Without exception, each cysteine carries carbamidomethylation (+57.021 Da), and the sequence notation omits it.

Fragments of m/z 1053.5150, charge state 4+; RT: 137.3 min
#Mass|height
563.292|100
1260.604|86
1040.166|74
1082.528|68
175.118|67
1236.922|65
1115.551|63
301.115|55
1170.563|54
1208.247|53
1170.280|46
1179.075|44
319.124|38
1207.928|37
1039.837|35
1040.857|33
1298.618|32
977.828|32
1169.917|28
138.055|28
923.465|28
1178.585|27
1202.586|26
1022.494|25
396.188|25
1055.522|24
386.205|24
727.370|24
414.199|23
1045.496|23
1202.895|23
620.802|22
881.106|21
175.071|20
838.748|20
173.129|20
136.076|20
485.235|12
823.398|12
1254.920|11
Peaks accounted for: 175.118 = y1 | 727.370 = y7 | 563.292 = y10²⁺ | 620.802 = y11²⁺ | 414.199 = y11³⁺ | 823.398 = y14²⁺ | 923.465 = y16²⁺ | 1022.494 = y18²⁺ | 1178.585 = y22²⁺ | 977.828 = y26³⁺ | 1039.837 = y27³⁺ | 1082.528 = y28³⁺ | 1115.551 = y29³⁺ | 1169.917 = y30³⁺ | 1207.928 = y31³⁺ | 1236.922 = y32³⁺ | 1260.604 = y33³⁺ | 175.071 = b2 | 319.124 = b4 | 301.115 = b4-H2O | 485.235 = b6-H2O | 386.205 = IASN internal | 136.076 = Y immonium | 1040.166 = y27³⁺+i
Ranked matches:
  SSGSIASNYVQWYQQRPGSAPTTVIYEDNQRPSGVPDR [90%]
Modifications: none
Share of listed intensity explained: 67%
Cleavages seen: 18 of 37
Taxon: Homo sapiens
Measured neutral mass: 4210.031 Da
Residues the ladder does not order: G3-S4, Y13-R16, P17-A20, P21-T22, T23-V24, I25-E27, N29-R31, P32-D37

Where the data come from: Sample origin: Homo sapiens. Fragmentation mode: HCD.